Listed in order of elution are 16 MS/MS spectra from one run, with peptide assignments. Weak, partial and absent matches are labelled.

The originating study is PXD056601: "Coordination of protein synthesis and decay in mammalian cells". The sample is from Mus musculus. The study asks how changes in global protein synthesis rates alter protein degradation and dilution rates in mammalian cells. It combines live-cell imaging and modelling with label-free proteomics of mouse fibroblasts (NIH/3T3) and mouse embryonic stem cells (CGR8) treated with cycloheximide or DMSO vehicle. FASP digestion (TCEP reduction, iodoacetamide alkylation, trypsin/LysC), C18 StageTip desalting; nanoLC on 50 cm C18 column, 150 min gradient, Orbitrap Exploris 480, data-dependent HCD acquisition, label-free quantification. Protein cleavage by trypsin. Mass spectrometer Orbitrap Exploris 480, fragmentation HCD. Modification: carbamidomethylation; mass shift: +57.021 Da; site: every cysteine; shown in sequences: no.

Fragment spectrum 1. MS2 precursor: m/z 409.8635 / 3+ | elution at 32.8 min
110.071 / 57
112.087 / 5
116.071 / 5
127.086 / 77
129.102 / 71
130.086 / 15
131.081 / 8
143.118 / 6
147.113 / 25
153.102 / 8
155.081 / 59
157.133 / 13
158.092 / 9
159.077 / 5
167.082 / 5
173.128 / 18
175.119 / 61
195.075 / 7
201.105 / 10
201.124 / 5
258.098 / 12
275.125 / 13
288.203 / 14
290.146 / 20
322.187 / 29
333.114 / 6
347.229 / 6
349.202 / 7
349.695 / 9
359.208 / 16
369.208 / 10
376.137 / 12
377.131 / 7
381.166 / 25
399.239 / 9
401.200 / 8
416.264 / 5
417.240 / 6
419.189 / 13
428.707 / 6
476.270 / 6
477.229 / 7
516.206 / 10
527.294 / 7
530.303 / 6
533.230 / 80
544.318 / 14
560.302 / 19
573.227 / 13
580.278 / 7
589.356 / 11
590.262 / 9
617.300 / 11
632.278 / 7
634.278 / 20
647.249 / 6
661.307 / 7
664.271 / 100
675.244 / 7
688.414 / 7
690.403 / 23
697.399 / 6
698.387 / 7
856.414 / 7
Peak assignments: 175.119 y1, 322.187 y2, 856.414 y7, 428.707 y7++, 477.229 y8++, 275.125 b2, 158.092 y1-NH3, 110.071 H immonium, 112.087 R-NH3 immonium
Candidate: HHPPNHADFR - very likely
Calculated mass: 1226.5693 Da
Error: -0.5 ppm
Matched intensity: 18%
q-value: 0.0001

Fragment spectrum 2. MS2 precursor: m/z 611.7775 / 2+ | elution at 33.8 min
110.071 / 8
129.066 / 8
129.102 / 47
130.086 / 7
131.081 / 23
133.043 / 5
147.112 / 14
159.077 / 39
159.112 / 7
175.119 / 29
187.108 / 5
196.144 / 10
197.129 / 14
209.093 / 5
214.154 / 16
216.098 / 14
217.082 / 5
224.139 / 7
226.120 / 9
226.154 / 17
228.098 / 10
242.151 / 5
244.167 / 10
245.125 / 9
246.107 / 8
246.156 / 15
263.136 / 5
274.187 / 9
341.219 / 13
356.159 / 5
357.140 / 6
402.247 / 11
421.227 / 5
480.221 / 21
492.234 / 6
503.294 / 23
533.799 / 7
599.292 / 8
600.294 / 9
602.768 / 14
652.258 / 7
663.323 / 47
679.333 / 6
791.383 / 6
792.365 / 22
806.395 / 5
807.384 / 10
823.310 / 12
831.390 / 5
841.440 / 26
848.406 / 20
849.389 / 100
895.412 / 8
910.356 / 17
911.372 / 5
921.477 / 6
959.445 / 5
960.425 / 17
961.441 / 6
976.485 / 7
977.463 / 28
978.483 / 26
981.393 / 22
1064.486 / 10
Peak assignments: 147.112 y1, 492.234 y4, 652.258 y5, 823.310 y7, 910.356 y8, 981.393 y9, 242.151 b2, 129.102 y1-H2O, 130.086 y1-NH3, 224.139 b2-H2O, 214.154 a2, 602.768 prec-H2O++, 133.043 C(cam) immonium
Candidate: QLASGNCSEEK - very likely
Calculated mass: 1221.5296 Da
Error: +8.9 ppm
Matched intensity: 19%
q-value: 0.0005

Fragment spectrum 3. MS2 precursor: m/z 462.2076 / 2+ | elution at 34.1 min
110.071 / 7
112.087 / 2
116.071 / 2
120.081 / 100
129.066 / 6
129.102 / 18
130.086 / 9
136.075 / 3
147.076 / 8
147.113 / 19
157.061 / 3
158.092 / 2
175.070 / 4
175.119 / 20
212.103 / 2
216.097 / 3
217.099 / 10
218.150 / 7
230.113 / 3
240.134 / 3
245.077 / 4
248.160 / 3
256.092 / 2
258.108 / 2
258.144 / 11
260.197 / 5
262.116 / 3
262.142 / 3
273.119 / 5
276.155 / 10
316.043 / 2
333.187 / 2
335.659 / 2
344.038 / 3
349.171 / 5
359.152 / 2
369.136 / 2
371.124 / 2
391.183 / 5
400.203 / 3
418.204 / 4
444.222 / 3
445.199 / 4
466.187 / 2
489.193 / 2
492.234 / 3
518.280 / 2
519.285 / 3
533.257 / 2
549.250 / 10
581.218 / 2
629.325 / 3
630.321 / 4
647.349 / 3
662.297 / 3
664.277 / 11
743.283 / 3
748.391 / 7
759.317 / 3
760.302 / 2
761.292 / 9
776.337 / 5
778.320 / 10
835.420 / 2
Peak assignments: 147.113 y1, 276.155 y2, 533.257 y4, 662.297 y5, 776.337 y6, 262.116 b2, 129.102 y1-H2O, 130.086 y1-NH3, 258.144 y2-H2O, 759.317 y6-NH3, 120.081 F immonium
Candidate: FNEEQEK - near certain
Calculated mass: 922.4032 Da
Error: -2.8 ppm
Matched intensity: 44%
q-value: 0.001
Probably co-isolated: FNDGTDEK (2+), giving 391.183 y3, 549.250 y5, 664.277 y6, 778.320 y7

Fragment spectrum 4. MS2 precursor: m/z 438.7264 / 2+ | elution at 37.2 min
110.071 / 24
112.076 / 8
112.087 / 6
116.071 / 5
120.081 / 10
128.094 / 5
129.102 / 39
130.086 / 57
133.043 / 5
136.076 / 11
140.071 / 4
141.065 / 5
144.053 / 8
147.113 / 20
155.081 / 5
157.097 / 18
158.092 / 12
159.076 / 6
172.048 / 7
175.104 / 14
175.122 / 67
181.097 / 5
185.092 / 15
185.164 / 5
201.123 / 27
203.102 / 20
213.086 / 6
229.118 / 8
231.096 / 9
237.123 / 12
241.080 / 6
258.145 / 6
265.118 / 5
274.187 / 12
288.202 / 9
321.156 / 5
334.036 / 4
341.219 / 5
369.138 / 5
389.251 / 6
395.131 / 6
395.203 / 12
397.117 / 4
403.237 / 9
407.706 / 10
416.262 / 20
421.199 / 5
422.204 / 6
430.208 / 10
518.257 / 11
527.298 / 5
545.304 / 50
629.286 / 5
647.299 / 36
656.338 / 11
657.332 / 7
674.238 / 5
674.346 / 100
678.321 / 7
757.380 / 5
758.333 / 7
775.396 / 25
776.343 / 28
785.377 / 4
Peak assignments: 175.122 y1, 288.202 y2, 416.262 y3, 545.304 y4, 674.346 y5, 775.396 y6, 203.102 b2, 158.092 y1-NH3, 527.298 y4-H2O, 656.338 y5-H2O, 757.380 y6-H2O, 185.092 b2-H2O, 430.208 prec-NH3++, 112.087 R-NH3 immonium
Candidate: TTEEQLR - near certain
Calculated mass: 875.4349 Da
Error: +3.9 ppm
Matched intensity: 40%
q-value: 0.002

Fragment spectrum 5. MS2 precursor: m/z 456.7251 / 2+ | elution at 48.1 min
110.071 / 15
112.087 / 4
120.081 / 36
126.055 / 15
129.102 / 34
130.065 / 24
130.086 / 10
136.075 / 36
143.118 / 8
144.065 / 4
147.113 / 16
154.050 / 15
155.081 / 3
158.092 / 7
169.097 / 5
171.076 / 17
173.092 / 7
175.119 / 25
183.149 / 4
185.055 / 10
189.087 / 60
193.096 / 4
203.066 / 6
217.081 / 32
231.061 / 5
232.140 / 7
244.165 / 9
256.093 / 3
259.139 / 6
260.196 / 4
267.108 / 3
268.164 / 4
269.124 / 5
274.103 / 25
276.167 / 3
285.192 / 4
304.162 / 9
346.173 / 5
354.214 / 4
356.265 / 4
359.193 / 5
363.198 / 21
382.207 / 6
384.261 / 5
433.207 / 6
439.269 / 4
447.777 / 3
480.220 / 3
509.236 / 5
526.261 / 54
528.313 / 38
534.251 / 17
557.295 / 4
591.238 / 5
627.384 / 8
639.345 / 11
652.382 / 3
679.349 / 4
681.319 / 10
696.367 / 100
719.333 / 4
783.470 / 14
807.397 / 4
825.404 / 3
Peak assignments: 175.119 y1, 276.167 y2, 363.198 y3, 526.261 y4, 639.345 y5, 696.367 y6, 825.404 y7, 217.081 b2, 274.103 b3, 158.092 y1-NH3, 259.139 y2-NH3, 346.173 y3-NH3, 509.236 y4-NH3, 807.397 y7-H2O, 256.093 b3-H2O, 189.087 a2, 112.087 R-NH3 immonium, 136.075 Y immonium
Candidate: SEGLYSTR - near certain
Calculated mass: 911.4349 Da
Error: +0.9 ppm
Matched intensity: 49%
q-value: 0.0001
Probably co-isolated: KGVVPGGGLK (2+), giving 147.113 y1, 260.196 y2, 285.192 b3, 384.261 b4, 528.313 y6, 627.384 y7, 783.470 y9

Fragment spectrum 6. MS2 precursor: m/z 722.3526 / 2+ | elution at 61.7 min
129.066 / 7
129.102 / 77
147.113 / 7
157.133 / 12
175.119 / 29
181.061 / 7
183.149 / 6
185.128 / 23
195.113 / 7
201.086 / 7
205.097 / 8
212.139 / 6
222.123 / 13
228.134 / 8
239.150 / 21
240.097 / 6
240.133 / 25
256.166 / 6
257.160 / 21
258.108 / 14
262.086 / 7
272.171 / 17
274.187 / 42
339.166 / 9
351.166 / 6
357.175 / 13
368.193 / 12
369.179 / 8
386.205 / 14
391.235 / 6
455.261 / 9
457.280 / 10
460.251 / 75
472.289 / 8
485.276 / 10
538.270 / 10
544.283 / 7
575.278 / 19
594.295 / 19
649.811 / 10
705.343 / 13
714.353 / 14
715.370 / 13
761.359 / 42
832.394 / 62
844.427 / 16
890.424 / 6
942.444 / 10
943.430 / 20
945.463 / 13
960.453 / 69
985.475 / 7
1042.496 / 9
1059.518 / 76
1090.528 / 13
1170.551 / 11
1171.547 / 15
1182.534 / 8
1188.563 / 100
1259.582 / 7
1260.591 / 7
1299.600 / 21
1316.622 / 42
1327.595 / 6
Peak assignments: 175.119 y1, 272.171 y2, 472.289 y4, 715.370 y6, 844.427 y7, 945.463 y8, 1059.518 y9, 1188.563 y10, 1259.582 y11, 185.128 b2, 256.166 b3, 455.261 y4-NH3, 1042.496 y9-NH3, 1170.551 y10-H2O, 157.133 a2, 1171.547 y10-H2O isotope, 1260.591 y11 isotope
Candidate: LAAENTENESLPR - very likely
Calculated mass: 1442.7001 Da
Error: -6.6 ppm
Matched intensity: 30%
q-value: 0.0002

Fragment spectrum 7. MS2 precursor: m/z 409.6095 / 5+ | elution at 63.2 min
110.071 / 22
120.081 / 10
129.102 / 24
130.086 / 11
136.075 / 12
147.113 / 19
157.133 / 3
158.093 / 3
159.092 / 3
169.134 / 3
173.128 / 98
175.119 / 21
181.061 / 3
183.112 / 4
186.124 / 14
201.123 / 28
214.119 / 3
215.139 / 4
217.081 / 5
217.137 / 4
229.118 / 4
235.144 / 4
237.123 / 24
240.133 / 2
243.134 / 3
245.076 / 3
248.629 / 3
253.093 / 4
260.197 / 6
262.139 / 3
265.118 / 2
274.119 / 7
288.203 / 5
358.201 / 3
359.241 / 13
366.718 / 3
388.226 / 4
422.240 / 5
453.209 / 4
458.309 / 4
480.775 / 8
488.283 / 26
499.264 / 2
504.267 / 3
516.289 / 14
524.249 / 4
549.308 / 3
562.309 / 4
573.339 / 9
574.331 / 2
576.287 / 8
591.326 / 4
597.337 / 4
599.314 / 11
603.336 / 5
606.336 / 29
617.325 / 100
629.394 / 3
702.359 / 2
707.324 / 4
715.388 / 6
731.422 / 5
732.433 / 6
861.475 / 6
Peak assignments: 147.113 y1, 260.197 y2, 597.337 y5, 201.123 b2, 453.209 b4, 524.249 b5, 129.102 y1-H2O, 130.086 y1-NH3, 504.267 y9-H2O++, 183.112 b2-H2O, 173.128 a2, 110.071 H immonium
Candidate: SLHDALSGHTSNNIHEAIK - very likely
Calculated mass: 2043.0134 Da
Error: -1.1 ppm
Matched intensity: 34%
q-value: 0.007

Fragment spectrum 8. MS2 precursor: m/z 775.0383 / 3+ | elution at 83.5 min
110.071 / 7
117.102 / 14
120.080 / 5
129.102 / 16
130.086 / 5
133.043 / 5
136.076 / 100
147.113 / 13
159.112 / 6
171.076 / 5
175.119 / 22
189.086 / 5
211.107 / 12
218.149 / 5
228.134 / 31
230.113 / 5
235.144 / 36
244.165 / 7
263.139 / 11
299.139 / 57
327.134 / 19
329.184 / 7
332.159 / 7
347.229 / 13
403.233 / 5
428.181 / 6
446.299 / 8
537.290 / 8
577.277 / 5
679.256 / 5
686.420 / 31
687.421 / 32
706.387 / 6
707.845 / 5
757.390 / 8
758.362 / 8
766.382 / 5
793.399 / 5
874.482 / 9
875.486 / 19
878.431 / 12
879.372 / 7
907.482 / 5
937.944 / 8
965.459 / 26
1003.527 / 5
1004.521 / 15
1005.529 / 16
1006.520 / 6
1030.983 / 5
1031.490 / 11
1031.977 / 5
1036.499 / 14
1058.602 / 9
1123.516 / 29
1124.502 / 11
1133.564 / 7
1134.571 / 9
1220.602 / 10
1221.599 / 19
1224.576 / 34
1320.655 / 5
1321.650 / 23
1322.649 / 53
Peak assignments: 147.113 y1, 218.149 y2, 403.233 y4, 793.399 y14++, 937.944 y16++, 1030.983 y18++, 263.139 b2, 1133.564 b10, 129.102 y1-H2O, 130.086 y1-NH3, 707.845 y12-NH3++, 332.159 b3-H2O, 235.144 a2, 133.043 C(cam) immonium, 136.076 Y immonium, 1031.490 y18++ isotope, 1134.571 b10 isotope
Candidate: YVSVCEGPLKEQEWNTANAK - very likely
Calculated mass: 2322.0950 Da
Error: -0.8 ppm
Matched intensity: 27%
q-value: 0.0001
Probably co-isolated: YYTSASGDEMVSLK (2+), giving 327.134 b2, 347.229 y3, 428.181 b3, 446.299 y4, 878.431 y8, 965.459 y9, 1036.499 y10, 1224.576 y12

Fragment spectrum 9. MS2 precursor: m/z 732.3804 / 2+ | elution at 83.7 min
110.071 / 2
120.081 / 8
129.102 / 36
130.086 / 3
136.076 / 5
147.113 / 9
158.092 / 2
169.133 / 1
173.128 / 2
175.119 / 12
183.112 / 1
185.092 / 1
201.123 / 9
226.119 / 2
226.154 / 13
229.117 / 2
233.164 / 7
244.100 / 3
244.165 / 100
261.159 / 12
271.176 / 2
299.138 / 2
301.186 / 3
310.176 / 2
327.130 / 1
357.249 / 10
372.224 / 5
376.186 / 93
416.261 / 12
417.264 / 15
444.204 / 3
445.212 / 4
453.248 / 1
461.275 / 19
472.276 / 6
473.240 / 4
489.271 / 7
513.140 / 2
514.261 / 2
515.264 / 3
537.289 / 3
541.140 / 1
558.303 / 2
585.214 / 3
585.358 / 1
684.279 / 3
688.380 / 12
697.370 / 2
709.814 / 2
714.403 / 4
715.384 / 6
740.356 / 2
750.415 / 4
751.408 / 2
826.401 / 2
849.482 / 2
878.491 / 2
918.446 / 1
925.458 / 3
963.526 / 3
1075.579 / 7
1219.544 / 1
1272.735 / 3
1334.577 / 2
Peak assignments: 147.113 y1, 310.176 y2, 751.408 y7, 1075.579 y10, 129.102 y1-H2O, 130.086 y1-NH3, 136.076 Y immonium
Candidate: EMKPNLGAIAEYK - likely
Probably co-isolated: LKPDEGGEVPVLNVSYKPQK (3+), giving 372.224 y3, 750.415 y6, 849.482 y7, 925.458 b9, 963.526 y8, 1272.735 y11

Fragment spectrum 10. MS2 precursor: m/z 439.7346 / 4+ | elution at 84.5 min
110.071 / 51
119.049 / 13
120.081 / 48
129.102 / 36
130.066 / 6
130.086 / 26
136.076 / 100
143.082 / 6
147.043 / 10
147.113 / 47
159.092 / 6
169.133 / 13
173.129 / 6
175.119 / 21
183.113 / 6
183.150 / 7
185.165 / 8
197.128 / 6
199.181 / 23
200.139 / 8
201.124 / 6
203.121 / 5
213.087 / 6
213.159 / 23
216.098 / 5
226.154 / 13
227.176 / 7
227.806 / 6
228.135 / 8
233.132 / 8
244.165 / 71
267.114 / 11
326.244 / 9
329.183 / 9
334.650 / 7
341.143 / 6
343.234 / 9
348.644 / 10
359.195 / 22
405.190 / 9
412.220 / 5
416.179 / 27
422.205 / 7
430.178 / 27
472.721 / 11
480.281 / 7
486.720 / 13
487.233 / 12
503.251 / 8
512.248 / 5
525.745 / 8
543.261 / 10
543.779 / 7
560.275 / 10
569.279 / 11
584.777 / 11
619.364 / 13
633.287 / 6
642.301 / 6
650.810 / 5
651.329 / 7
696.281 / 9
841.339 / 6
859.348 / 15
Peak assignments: 147.113 y1, 244.165 y2, 343.234 y3, 859.348 b8, 430.178 b8++, 486.720 b9++, 543.261 b10++, 650.810 b12++, 129.102 y1-H2O, 130.086 y1-NH3, 226.154 y2-H2O, 841.339 b8-H2O, 584.777 b11-H2O++, 169.133 internal VP-CO, 185.165 internal IV-CO, 197.128 internal VP, 199.181 internal IL-CO, 200.139 internal NI-CO, 213.159 internal IV, 216.098 internal TN, 227.176 internal IL, 228.135 internal NI, 329.183 internal LTN, 110.071 H immonium, 136.076 Y immonium
Candidate: YGGHGYSHILTNIVPK - very likely
Calculated mass: 1754.9104 Da
Error: -0.6 ppm
Matched intensity: 58%
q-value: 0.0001

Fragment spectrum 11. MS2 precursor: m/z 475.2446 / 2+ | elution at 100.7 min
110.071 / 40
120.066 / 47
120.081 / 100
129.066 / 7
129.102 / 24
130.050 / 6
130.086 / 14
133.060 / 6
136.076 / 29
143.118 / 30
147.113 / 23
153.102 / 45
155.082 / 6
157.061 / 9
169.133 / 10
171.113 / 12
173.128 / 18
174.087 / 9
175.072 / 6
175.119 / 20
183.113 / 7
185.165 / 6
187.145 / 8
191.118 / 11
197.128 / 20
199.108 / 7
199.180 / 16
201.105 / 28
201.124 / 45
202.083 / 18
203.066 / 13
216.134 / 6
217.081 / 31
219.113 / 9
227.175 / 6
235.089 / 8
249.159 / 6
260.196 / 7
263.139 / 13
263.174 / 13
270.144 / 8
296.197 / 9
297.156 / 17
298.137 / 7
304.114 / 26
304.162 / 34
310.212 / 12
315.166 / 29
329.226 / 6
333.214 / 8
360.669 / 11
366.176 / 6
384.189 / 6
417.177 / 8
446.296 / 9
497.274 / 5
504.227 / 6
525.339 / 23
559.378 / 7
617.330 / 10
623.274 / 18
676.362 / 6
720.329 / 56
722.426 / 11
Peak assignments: 120.066 y1, 235.089 y2, 202.083 b2, 315.166 b3, 217.081 y2-H2O, 304.114 y3-H2O, 504.227 y5-H2O, 297.156 b3-H2O, 298.137 b3-NH3, 497.274 b5-H2O, 174.087 a2
Candidate: NSLLSLSDT - near certain
Calculated mass: 948.4764 Da
Error: -1.8 ppm
Matched intensity: 19%
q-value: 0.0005

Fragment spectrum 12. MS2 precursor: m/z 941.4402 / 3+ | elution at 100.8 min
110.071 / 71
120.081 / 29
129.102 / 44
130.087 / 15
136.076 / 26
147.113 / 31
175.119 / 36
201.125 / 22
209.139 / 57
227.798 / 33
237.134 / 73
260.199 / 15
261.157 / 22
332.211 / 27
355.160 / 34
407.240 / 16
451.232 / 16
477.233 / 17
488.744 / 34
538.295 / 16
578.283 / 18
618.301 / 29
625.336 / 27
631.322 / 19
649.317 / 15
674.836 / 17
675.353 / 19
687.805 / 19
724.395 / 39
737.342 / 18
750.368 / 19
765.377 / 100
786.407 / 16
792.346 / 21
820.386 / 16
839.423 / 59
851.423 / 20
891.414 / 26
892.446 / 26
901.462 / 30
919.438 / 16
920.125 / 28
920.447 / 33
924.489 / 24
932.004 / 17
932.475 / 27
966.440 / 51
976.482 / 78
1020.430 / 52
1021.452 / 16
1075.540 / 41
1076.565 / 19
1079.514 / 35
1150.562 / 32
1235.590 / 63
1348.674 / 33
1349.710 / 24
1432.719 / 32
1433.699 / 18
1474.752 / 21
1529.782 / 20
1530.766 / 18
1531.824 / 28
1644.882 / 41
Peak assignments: 147.113 y1, 261.157 y2, 477.233 y4, 578.283 y5, 649.317 y6, 750.368 y7, 851.423 y8, 1079.514 y10, 1150.562 y11, 1432.719 y14, 1529.782 y15, 765.377 y15++, 966.440 b11, 129.102 y1-H2O, 130.087 y1-NH3, 920.447 y18-NH3++, 891.414 b10-H2O, 451.232 internal PPNAA, 120.081 F immonium
Candidate: SSPAGFSFGAGVNNPPNAAIDTTATSENK - very likely
Calculated mass: 2821.3155 Da
Error: -5.9 ppm
Matched intensity: 29%
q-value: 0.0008

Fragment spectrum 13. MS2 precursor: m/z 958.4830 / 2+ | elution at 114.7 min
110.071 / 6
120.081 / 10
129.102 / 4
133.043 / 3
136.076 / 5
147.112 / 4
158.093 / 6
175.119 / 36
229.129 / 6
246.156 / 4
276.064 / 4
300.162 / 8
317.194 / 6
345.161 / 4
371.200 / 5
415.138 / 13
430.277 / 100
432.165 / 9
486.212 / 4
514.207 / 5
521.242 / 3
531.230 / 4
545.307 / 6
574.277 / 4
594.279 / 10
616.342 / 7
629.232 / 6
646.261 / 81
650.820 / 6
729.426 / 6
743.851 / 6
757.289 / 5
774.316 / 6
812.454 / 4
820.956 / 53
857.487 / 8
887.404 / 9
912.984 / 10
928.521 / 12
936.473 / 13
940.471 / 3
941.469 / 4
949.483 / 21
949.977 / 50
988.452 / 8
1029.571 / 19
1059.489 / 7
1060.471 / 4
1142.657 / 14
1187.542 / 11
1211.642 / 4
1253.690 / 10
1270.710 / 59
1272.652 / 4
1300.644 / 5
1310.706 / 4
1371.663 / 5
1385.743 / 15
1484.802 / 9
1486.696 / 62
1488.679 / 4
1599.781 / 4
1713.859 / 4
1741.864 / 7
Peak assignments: 175.119 y1, 246.156 y2, 317.194 y3, 430.277 y4, 545.307 y5, 616.342 y6, 729.426 y7, 857.487 y8, 928.521 y9, 1029.571 y10, 1142.657 y11, 1270.710 y12, 1385.743 y13, 1484.802 y14, 820.956 y15++, 276.064 b2, 432.165 b3, 531.230 b4, 646.261 b5, 774.316 b6, 887.404 b7, 988.452 b8, 1059.489 b9, 1187.542 b10, 594.279 b10++, 1300.644 b11, 650.820 b11++, 1371.663 b12, 1486.696 b13, 743.851 b13++, 1599.781 b14, 1741.864 b16, 158.093 y1-NH3, 229.129 y2-NH3, 1253.690 y12-NH3, 415.138 b3-NH3, 514.207 b4-NH3, 629.232 b5-NH3, 757.289 b6-NH3, 486.212 b8-NH3++, 521.242 b9-H2O++, 133.043 a1, 1713.859 a16, 949.483 prec-H2O++, 949.977 prec-NH3++
Candidate: CDRVDQLTAQLADLAAR - near certain
Calculated mass: 1914.9582 Da
Error: -3.5 ppm
Matched intensity: 88%
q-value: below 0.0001

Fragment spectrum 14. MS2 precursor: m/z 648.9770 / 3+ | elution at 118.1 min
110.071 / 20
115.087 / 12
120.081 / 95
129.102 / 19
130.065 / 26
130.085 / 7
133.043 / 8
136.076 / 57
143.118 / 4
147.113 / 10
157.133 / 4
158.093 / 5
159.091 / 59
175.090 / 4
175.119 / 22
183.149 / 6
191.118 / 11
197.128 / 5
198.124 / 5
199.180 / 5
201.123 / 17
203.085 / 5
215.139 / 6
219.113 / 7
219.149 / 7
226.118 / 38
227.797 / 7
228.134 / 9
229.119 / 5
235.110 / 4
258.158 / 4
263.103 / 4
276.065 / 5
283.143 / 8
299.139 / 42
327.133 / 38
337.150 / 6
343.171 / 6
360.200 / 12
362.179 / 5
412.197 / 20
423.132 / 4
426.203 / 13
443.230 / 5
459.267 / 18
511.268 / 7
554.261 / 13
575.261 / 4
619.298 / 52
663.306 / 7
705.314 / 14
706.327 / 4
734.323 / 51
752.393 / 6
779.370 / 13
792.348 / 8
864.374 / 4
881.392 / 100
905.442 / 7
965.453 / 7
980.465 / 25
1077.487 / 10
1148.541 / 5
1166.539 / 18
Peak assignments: 175.119 y1, 360.200 y3, 459.267 y4, 619.298 y5, 734.323 y6, 881.392 y7, 980.465 y8, 1166.539 y9, 327.133 b2, 426.203 b3, 554.261 b4, 779.370 b6, 965.453 b7, 158.093 y1-NH3, 343.171 y3-NH3, 864.374 y7-NH3, 1148.541 y9-H2O, 575.261 y9-NH3++, 299.139 a2, 198.124 internal QP-CO, 226.118 internal QP, 228.134 internal VQ, 263.103 internal FD, 276.065 internal DC, 412.197 internal PQW, 423.132 internal FDC, 511.268 internal PQWV, 120.081 F immonium, 133.043 C(cam) immonium, 136.076 Y immonium, 159.091 W immonium
Candidate: YYVQPQWVFDCVNAR - very likely
Calculated mass: 1943.8989 Da
Error: +5.3 ppm
Matched intensity: 74%
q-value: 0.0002

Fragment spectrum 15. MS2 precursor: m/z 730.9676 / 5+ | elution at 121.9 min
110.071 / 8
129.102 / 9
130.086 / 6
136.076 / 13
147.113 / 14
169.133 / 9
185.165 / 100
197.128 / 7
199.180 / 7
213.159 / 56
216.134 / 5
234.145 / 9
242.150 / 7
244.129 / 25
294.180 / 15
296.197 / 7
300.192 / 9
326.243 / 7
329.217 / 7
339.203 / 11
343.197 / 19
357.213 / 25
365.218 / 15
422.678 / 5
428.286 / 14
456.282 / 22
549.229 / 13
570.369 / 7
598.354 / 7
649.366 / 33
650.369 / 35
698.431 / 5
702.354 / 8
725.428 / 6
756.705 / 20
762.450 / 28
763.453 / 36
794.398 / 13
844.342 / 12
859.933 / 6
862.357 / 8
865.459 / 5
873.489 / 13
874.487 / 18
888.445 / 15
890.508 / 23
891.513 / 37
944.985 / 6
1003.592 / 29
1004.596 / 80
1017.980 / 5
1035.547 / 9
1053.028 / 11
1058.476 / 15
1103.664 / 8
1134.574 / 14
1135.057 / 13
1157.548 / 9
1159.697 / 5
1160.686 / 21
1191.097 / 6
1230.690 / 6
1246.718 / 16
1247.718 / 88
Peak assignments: 147.113 y1, 234.145 y2, 725.428 y6, 859.933 y14++, 888.445 y15++, 944.985 y16++, 1053.028 y18++, 702.354 y18+++, 756.705 y19+++, 1191.097 y20++, 794.398 y20+++, 549.229 b5, 862.357 b8, 1058.476 b10, 1157.548 b11, 129.102 y1-H2O, 130.086 y1-NH3, 216.134 y2-H2O, 329.217 y3-H2O, 844.342 b8-H2O, 296.197 internal PVV, 326.243 internal VIL, 110.071 H immonium, 136.076 Y immonium
Candidate: YPSSNPESPVVILYSEIGHEEFSNIHHQLISK - very likely
Calculated mass: 3649.8053 Da
Error: -1.0 ppm
Matched intensity: 21%
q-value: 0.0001
Probably co-isolated: VISGVLQLGNIAFK (2+), giving 213.159 b2, 294.180 y2, 300.192 b3, 357.213 b4, 365.218 y3, 456.282 b5, 649.366 y6, 762.450 y7, 890.508 y8, 1003.592 y9, 1246.718 y12

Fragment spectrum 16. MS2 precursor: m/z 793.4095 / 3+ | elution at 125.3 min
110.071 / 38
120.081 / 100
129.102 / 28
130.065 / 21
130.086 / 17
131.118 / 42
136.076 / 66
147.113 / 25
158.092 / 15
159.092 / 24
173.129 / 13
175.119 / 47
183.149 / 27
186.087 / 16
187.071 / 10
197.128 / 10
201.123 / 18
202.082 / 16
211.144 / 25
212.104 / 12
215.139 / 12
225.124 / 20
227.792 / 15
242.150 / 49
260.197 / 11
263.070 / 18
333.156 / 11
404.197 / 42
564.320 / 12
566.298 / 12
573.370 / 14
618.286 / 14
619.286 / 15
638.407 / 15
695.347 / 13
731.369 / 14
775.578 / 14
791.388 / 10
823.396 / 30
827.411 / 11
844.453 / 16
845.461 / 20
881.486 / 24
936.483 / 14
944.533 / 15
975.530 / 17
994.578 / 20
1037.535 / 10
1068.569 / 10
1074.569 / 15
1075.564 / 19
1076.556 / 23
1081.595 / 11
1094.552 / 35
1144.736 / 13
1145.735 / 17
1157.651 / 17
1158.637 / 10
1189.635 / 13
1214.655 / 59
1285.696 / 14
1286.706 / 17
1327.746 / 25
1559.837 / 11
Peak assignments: 147.113 y1, 260.197 y2, 638.407 y5, 881.486 y7, 994.578 y8, 1157.651 y9, 1214.655 y10, 1327.746 y11, 1559.837 y13, 242.150 b2, 129.102 y1-H2O, 130.086 y1-NH3, 225.124 b2-NH3, 110.071 H immonium, 120.081 F immonium, 136.076 Y immonium
Candidate: IQNSASAFTMLGYLNEHLQLK - near certain
Calculated mass: 2377.2100 Da
Error: -1.4 ppm
Matched intensity: 38%
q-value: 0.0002